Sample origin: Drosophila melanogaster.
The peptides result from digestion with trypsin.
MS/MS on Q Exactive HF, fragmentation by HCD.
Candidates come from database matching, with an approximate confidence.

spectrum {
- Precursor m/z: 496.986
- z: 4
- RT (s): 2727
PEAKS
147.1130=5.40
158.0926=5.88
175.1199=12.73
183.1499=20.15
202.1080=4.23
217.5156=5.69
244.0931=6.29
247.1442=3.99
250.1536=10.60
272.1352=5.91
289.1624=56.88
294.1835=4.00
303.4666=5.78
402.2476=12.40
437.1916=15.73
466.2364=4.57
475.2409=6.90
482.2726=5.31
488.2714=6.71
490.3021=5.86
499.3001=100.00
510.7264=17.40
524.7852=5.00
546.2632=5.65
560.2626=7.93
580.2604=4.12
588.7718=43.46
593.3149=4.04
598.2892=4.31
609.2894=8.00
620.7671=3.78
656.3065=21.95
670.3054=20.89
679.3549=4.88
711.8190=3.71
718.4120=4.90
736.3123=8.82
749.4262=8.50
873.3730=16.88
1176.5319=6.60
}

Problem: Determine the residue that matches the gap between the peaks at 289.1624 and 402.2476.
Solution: Observed difference: 113.0852. Matching residue: leucine or isoleucine (L/I). Residue mass: 113.0841.

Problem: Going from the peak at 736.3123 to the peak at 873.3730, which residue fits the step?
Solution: Observed difference: 137.0607. Matching residue: histidine (H). Residue mass: 137.0589.

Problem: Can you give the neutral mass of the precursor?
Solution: 1983.915 Da; that is (m/z − 1.00728) times 4.

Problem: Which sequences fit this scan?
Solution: KDDDVYHFVGYM(ox)PIGGR
Reliability: almost certain, 99%

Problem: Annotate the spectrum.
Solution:
m/z 175.1199: y(1)
m/z 289.1624: y(3)
m/z 402.2476: y(4)
m/z 499.3001: y(5)
m/z 250.1536: y(5) 2+
m/z 736.3123: b(6)
m/z 873.3730: b(7)
m/z 437.1916: b(7) 2+
m/z 510.7264: b(8) 2+
m/z 560.2626: b(9) 2+
m/z 1176.5319: b(10)
m/z 588.7718: b(10) 2+
m/z 670.3054: b(11) 2+
m/z 158.0926: y(1)-NH3
m/z 272.1352: y(3)-NH3
m/z 482.2726: y(5)-NH3
m/z 580.2604: b(10)-NH3 2+
m/z 247.1442: int(FV)

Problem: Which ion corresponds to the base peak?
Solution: m/z 499.3001: y(5), the last 5 residues (PIGGR), charge 1+.

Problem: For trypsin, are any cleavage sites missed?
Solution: 1 left uncut: after K1.